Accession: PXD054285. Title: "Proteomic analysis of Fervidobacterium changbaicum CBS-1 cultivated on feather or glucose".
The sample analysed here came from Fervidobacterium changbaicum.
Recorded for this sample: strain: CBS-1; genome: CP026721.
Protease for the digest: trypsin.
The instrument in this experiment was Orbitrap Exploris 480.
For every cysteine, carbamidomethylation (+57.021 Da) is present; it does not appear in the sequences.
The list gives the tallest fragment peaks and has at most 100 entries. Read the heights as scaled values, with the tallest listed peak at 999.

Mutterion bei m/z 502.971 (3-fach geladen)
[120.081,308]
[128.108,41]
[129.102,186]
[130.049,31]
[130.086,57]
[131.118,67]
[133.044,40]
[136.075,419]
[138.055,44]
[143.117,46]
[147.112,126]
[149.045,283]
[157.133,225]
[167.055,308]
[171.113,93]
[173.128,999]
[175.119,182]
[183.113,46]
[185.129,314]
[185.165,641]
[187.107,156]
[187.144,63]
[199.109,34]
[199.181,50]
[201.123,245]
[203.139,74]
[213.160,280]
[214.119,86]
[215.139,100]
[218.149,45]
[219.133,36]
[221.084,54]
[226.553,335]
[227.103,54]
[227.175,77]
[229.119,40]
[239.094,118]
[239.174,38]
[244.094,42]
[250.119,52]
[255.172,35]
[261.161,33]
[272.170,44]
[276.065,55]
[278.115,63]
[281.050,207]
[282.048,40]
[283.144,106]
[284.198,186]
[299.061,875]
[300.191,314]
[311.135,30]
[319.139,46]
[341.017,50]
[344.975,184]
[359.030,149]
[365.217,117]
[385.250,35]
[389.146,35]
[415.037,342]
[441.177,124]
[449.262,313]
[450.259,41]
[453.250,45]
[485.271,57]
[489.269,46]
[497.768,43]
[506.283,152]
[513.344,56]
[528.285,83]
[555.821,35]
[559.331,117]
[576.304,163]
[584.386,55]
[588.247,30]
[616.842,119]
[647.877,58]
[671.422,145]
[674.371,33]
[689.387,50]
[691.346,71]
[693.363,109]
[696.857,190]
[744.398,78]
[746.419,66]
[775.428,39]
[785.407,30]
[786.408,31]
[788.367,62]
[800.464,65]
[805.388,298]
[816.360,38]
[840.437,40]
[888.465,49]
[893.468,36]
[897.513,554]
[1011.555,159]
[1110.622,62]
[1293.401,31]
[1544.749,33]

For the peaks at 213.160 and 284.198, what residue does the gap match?
A gap of 71.038 fits alanine (A), residue mass 71.037.

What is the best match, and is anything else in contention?
VIAIVNPESAPLKR - 99%

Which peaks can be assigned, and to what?
185.165 a2
897.513 y8
449.262 y8²⁺
213.160 b2
284.198 b3
175.119 y1
1011.555 y9
506.283 y9²⁺
671.422 y6
800.464 y7
1110.622 y10
647.877 y12²⁺
513.344 y4
584.386 y5
497.768 y9-NH3²⁺
555.821 y10²⁺

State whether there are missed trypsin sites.
1 missed: after K13.

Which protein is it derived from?
Putative regulatory protein CBS1_07360 (CBS1_07360, A0ABX5QTU3), residues 18 to 31.